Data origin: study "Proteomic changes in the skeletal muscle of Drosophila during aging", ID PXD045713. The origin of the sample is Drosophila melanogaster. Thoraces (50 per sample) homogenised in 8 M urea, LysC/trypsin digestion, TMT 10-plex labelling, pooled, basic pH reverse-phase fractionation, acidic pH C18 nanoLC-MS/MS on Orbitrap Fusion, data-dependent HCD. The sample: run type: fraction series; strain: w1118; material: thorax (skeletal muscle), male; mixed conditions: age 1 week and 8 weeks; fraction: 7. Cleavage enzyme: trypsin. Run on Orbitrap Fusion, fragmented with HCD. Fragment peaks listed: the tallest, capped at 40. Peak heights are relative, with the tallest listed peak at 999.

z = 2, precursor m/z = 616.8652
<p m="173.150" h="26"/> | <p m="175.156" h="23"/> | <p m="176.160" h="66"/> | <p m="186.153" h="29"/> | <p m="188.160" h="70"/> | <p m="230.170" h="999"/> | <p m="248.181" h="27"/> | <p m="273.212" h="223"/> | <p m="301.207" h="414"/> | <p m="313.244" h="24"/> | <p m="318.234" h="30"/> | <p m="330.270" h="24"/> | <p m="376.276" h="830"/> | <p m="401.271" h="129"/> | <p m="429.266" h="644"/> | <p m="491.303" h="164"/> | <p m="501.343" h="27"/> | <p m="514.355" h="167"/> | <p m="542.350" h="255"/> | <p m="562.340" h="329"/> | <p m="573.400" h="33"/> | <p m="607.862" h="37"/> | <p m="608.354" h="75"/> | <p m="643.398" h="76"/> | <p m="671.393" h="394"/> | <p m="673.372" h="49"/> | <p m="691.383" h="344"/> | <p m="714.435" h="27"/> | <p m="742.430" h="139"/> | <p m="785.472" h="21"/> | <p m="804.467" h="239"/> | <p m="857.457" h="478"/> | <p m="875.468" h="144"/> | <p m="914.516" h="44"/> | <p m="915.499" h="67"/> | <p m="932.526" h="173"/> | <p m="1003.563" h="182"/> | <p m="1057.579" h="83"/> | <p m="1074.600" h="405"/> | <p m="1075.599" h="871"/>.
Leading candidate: [+229.1629]-AQIEADK[+229.1629]
How sure: near certain
Calculated monoisotopic mass: 1231.7178 Da
Matched intensity: 75%
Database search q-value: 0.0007
Neutral mass: 1231.716 Da
Order not fixed by the main ion series: none
What each peak is: 376.276 -> y(1), 491.303 -> y(2), 562.340 -> y(3), 691.383 -> y(4), 804.467 -> y(5), 932.526 -> y(6), 301.207 -> b(1), 429.266 -> b(2), 542.350 -> b(3), 671.393 -> b(4), 742.430 -> b(5), 857.457 -> b(6), 673.372 -> y(4)-H2O, 914.516 -> y(6)-H2O, 915.499 -> y(6)-NH3, 273.212 -> a(1), 401.271 -> a(2), 514.355 -> a(3), 643.398 -> a(4), 714.435 -> a(5), 607.862 -> p-H2O²⁺, 608.354 -> p-NH3²⁺, 230.170 -> whole tag